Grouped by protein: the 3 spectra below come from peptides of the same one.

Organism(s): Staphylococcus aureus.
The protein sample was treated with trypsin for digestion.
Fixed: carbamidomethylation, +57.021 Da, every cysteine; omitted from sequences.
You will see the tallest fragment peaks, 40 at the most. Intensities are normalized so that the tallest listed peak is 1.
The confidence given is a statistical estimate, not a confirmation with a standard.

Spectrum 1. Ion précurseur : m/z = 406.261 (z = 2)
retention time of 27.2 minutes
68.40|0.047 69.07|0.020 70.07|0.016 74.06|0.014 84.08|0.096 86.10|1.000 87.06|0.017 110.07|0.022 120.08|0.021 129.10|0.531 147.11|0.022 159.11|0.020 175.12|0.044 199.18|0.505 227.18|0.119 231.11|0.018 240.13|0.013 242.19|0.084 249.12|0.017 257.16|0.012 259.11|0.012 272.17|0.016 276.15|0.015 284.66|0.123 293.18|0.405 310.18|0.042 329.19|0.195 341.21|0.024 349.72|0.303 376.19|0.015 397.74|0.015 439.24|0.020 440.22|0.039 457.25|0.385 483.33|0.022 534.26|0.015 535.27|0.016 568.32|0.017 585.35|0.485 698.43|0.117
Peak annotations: 175.12: y(1) +R, 272.17: y(2) +P, 329.19: y(3) +G, 457.25: y(4) +Q, 585.35: y(5) +K, 293.18: y(5)²⁺, 698.43: y(6) +L, 349.72: y(6)²⁺, 227.18: b(2) +IL, 483.33: b(4) +KQ, 439.24: y(4)-H2O, 440.22: y(4)-NH3, 568.32: y(5)-NH3, 284.66: y(5)-NH3²⁺, 341.21: y(6)-NH3²⁺, 199.18: a(2), 397.74: precursor-NH3²⁺, 242.19: internal LK, 257.16: internal KQ, 70.07: imm(P), 84.08: imm(K-NH3), 86.10: imm(L/I)
Peptide matches:
* ILKQGPR (0.99)

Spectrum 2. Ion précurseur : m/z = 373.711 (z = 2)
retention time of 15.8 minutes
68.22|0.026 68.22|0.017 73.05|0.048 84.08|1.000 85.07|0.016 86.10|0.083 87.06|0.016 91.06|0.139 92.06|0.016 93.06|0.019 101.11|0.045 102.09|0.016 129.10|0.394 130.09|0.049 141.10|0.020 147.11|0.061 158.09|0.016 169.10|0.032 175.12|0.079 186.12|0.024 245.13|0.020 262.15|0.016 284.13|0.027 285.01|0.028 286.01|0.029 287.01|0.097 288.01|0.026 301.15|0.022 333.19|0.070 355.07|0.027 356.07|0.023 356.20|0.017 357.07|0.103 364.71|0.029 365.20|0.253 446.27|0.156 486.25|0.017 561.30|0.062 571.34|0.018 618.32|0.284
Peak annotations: 175.12: y(1) +R, 262.15: y(2) +S, 333.19: y(3) +A, 446.27: y(4) +L, 561.30: y(5) +D, 618.32: y(6) +G, 186.12: b(2) +KG, 301.15: b(3) +D, 158.09: y(1)-NH3, 245.13: y(2)-NH3, 169.10: b(2)-NH3, 284.13: b(3)-NH3, 101.11: a(1), 364.71: precursor-H2O²⁺, 365.20: precursor-NH3²⁺, 84.08: imm(K-NH3), 86.10: imm(L/I)
Peptide matches:
* KGDLASR (0.99)

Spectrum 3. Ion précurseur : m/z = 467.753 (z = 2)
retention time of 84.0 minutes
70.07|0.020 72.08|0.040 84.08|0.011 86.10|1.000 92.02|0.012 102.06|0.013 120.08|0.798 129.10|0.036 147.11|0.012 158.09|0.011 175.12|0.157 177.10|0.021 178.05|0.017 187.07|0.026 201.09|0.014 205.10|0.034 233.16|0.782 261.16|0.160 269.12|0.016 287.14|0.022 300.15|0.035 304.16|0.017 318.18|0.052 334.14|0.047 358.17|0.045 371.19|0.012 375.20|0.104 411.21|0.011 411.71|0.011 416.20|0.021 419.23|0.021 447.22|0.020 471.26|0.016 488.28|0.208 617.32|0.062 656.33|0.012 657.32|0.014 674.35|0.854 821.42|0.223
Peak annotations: 175.12: y(1) +R, 304.16: y(2) +E, 375.20: y(3) +A, 488.28: y(4) +I, 617.32: y(5) +E, 674.35: y(6) +G, 821.42: y(7) +F, 411.21: y(7)²⁺, 261.16: b(2) +LF, 318.18: b(3) +G, 447.22: b(4) +E, 158.09: y(1)-NH3, 287.14: y(2)-NH3, 358.17: y(3)-NH3, 471.26: y(4)-NH3, 656.33: y(6)-H2O, 657.32: y(6)-NH3, 233.16: a(2), 419.23: a(4), 177.10: internal FG-CO, 187.07: internal GE, 201.09: internal AE, 205.10: internal FG, 300.15: internal GEI, 334.14: internal FGE, 371.19: internal GEIA, 86.10: imm(L/I), 102.06: imm(E), 120.08: imm(F)
Peptide matches:
* LFGEIAER (0.99)

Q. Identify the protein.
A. Large ribosomal subunit protein bL17 (rplQ, Q99S46).

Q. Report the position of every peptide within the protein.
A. KGDLASR (53-59), LFGEIAER (85-92), ILKQGPR (103-109).

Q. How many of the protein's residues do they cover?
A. Out of 122 residues, 22; that is 18%.